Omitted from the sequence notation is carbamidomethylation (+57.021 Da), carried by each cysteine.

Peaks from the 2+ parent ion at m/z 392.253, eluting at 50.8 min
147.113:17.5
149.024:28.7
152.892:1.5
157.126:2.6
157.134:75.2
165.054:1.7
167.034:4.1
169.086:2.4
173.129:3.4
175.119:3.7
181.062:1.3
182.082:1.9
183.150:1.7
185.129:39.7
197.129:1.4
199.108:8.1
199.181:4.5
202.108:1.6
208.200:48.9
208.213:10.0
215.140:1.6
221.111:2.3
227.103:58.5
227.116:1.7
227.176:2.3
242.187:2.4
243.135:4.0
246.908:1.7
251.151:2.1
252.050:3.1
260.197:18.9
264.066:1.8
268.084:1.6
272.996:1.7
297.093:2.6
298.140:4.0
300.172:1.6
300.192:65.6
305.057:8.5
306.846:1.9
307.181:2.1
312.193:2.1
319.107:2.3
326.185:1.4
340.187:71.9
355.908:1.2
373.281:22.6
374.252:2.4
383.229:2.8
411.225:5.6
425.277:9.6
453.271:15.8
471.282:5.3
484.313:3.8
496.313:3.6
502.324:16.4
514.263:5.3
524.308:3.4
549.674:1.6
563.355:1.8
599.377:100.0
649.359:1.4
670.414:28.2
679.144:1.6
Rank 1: IAPEILK
Probability correct: 0.98
Alternative assignments: none found
PTMs: none; Chemical formula: C37H66N8O10; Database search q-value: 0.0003; Precursor neutral mass: 782.491 Da; Order not fixed by the main ion series: none
Labelled peaks:
- y1, 147.11
- y2, 260.20
- y3, 373.28
- y4, 502.32
- y5, 599.38
- y5(2+), 300.19
- y6, 670.41
- b2, 185.13
- b4, 411.23
- b5, 524.31
- y2-18, 242.19
- y4-18, 484.31
- a2, 157.13
- a4, 383.23
- a5, 496.31
- int PE-28, 199.11
- int IL-28, 199.18
- int EI-28, 215.14
- int PE, 227.10
- int IL, 227.18
- int EI, 243.14
- int APE, 298.14
- int PEI, 340.19
- int PEIL, 453.27

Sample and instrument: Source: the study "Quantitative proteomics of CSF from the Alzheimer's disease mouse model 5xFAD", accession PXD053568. The sample was sourced from Mus musculus. Conditions of this sample: material: cerebrospinal fluid. The digestion used trypsin. Acquisition details: instrument Q Exactive HF, fragmentation HCD.